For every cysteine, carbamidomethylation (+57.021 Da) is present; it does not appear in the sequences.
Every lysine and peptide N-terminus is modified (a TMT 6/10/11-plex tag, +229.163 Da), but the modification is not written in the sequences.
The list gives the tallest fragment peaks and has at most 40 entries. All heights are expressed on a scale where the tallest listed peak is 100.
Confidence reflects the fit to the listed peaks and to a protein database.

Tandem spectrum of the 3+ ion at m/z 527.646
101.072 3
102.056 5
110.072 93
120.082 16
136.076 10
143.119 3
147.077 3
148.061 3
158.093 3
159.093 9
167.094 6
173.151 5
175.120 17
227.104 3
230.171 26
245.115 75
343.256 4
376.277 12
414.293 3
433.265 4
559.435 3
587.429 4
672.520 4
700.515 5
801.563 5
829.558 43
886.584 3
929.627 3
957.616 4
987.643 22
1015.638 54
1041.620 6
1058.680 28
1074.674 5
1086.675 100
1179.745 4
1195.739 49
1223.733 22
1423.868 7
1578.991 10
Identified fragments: 148.061 y1; 245.115 y2; 587.429 b1; 700.515 b2; 829.558 b3; 1015.638 b4; 1086.675 b5; 1223.733 b6; 227.104 y2-H2O; 559.435 a1; 672.520 a2; 801.563 a3; 987.643 a4; 1058.680 a5; 1195.739 a6; 102.056 imm. E; 110.072 imm. H; 159.093 imm. W; 230.171 cleaved tag
Ranked matches:
  KIEWAHLPE	high, 99%
PTMs: only the fixed ones | Elemental formula: C69[13C]8H119N15[15N]2O18 | Intensity explained: 81% | Backbone bonds with an ion: 8 of 8 | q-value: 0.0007 | Protein: Trigger factor (tig, Q0KBK5) | Organism: Cupriavidus necator | Measured neutral mass: 1579.916 Da

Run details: Sample species: Cupriavidus necator H16. The sample: strain: H16; material: cells. Proteolysis: trypsin. Spectra from Q Exactive. Multiply charged fragments may be listed at their singly charged m/z, since the data were charge-deconvoluted.